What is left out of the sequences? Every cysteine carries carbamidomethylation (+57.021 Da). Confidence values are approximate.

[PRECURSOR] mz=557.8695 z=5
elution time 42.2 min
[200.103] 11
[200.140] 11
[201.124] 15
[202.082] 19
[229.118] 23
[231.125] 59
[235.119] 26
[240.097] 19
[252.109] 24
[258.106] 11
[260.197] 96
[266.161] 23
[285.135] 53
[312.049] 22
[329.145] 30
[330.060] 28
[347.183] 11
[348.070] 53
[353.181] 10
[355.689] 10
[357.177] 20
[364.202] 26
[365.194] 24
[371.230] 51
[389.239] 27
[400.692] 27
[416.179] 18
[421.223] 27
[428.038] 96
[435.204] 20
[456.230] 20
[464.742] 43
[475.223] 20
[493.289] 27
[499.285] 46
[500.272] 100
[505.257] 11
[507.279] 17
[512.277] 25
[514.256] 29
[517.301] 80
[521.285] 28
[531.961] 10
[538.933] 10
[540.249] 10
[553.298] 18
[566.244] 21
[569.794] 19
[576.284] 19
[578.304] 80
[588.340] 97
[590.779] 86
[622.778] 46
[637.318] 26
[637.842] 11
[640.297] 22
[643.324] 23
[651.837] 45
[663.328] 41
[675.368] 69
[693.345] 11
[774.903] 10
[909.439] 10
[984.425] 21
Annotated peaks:
ion	m/z
y4-NH3+	500.27
y5+	588.34
y2+	260.20
b10++	578.30
y4+	517.30
y6+	675.37
internal FH	285.14
y3-H2O+	371.23
y4-H2O+	499.29
b11++	651.84
b8++	464.74
internal AQE	329.15
b9++	521.29
b7++	421.22
b4+	493.29
y3+	389.24
internal PH	235.12
b6++	364.20
b9-H2O++	512.28
internal HN	252.11
internal HNL	365.19
b11-NH3++	643.32
b2+	266.16
b8-NH3++	456.23
b10-NH3++	569.79
internal NS	202.08
internal SAQE	416.18
internal SL	201.12
y14-H3PO4++	693.35
internal AQ	200.10
b13++	774.90
b6-NH3++	355.69
Putative IDs:
  KHNLPHNSLNFVFHGGSGS(+79.97)SAQEIK, 0.60
  KHNLPHNSLNFVFHGGS(+79.97)GSSAQEIK, 0.35
Localization is not certain.
Observed mass: 2784.311 Da

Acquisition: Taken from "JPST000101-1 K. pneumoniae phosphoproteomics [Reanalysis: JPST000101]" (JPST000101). Sample from Klebsiella pneumoniae. The sample: extract: phosphopeptide enrichment. Proteins were subjected to digestion with trypsin. Tandem mass spectra were obtained on TripleTOF 5600.